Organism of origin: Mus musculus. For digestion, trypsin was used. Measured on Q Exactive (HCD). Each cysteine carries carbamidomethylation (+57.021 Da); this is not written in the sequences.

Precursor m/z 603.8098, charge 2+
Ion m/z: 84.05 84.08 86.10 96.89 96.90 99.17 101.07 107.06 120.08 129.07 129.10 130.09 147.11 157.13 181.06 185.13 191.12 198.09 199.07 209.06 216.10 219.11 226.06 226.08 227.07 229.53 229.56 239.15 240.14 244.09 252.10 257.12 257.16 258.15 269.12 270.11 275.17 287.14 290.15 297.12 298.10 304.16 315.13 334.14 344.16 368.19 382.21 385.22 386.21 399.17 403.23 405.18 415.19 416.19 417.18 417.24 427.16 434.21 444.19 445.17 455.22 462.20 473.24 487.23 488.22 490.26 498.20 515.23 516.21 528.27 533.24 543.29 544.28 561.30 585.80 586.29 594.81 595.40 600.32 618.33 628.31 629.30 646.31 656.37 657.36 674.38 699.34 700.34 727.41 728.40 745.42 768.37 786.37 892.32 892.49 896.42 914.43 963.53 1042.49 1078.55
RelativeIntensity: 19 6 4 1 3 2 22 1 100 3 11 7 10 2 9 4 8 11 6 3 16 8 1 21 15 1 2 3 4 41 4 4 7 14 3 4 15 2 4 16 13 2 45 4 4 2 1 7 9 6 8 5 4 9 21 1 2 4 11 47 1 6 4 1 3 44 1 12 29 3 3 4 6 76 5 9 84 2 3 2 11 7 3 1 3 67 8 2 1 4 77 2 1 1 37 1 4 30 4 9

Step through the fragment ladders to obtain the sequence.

With a charge of 2+, the precursor at m/z 603.8098 amounts to 1205.605 Da as a neutral molecule.

y series (read from the C-terminus; start 19.018, water plus a proton):
y1 147.11: +128.09 = K
y2 275.17: +128.06 = Q
y3 403.23: +128.06 = Q
y4 490.26: +87.03 = S
y5 561.30: +71.04 = A
y6 674.38: +113.08 = L/I
y7 745.42: +71.04 = A
y8 892.49: +147.07 = F
y9 963.53: +71.04 = A
y10 1078.55: +115.02 = D
Taking the last y ion from MH+ leaves 128.06 = Q

In the b series, reading runs from the N-terminus and begins at a proton (1.007):
b2 244.09: +243.08 = a gap that fits D + Q, or E + N, or G + W (order open)
b3 315.13: +71.04 = A
b4 462.20: +147.07 = F
b5 533.24: +71.04 = A

Calculated mass 1205.604 Da; matched peptide QDAFALASQQK. Caveat: nothing in these steps tells L from I.

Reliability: 0.99
Annotated peaks: 84.05 = Imm-Q-NH3, 84.08 = Imm-K-NH3, 86.10 = Imm-L/I, 101.07 = a1, 120.08 = Imm-F, 129.10 = y1-H2O, 130.09 = y1-NH3, 147.11 = y1, 157.13 = AL-CO internal, 185.13 = AL internal, 191.12 = AF-CO internal, 216.10 = a2, 219.11 = AF internal, 226.08 = b2-H2O, 227.07 = b2-NH3, 244.09 = b2, 257.12 = QQ internal, 257.16 = y2-H2O, 258.15 = y2-NH3, 275.17 = y2, 287.14 = a3, 290.15 = AFA internal, 297.12 = b3-H2O, 298.10 = b3-NH3, 315.13 = b3, 334.14 = DAF internal, 344.16 = SQQ internal, 385.22 = y3-H2O, 386.21 = y3-NH3, 403.23 = y3, 405.18 = DAFA internal, 415.19 = ASQQ internal, 444.19 = b4-H2O, 445.17 = b4-NH3, 462.20 = b4, 473.24 = y4-NH3, 490.26 = y4, 515.23 = b5-H2O, 516.21 = b5-NH3, 533.24 = b5, 543.29 = y5-H2O, 544.28 = y5-NH3, 561.30 = y5, 594.81 = parent-H2O++, 628.31 = b6-H2O, 629.30 = b6-NH3, 656.37 = y6-H2O, 657.36 = y6-NH3, 674.38 = y6, 699.34 = b7-H2O, 727.41 = y7-H2O, 728.40 = y7-NH3, 745.42 = y7, 892.49 = y8, 914.43 = b9-H2O, 963.53 = y9, 1042.49 = b10-H2O, 1078.55 = y10